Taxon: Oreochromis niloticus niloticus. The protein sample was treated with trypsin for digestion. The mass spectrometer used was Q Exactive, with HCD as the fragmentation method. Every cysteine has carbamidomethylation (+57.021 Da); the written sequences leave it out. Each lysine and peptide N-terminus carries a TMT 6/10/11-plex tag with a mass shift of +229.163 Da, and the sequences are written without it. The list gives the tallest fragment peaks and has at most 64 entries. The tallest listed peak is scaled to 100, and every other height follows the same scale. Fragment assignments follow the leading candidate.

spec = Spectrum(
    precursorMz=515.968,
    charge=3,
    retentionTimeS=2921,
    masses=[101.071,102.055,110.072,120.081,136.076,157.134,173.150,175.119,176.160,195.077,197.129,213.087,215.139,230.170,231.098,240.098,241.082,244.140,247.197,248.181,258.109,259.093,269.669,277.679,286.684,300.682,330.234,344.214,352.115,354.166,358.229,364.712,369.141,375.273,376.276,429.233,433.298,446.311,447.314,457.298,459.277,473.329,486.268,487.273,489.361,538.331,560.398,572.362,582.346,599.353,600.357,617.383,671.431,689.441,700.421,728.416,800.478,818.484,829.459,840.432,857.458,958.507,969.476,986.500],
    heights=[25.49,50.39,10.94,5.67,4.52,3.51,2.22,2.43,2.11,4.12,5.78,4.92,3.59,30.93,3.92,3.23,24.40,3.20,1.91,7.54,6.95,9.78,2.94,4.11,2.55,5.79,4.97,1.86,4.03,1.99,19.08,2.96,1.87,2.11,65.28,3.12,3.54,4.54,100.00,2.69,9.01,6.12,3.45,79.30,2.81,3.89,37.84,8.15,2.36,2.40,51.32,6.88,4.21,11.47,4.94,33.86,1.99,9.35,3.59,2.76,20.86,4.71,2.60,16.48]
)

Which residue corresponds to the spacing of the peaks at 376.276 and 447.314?
The observed gap, 71.038, agrees with the residue mass of alanine (A), 71.037.

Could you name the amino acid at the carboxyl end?
K (lysine).

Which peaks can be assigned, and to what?
101.071 = immonium Q, 102.055 = immonium E, 230.170 = whole tag, 231.098 = EE-CO internal, 240.098 = QE-H2O internal, 241.082 = EE-H2O internal, 258.109 = QE internal, 259.093 = EE internal, 330.234 = a1, 358.229 = b1, 376.276 = y1, 447.314 = y2, 459.277 = a2, 487.273 = b2, 560.398 = y3, 572.362 = a3, 582.346 = b3-H2O, 600.357 = b3, 671.431 = y4-H2O, 689.441 = y4, 700.421 = a4, 728.416 = b4, 800.478 = y5-H2O, 818.484 = y5, 829.459 = a5, 840.432 = b5-NH3, 857.458 = b5, 958.507 = a6, 969.476 = b6-NH3, 986.500 = b6

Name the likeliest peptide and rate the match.
QELQEELAK (very strong, 99%)

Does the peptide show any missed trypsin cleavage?
No missed sites.

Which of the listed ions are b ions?
b1, b2, b3, b4, b5 and b6.

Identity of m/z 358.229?
The annotation at m/z 358.229 is b1, which stands for the first residue (Q), charge 1+.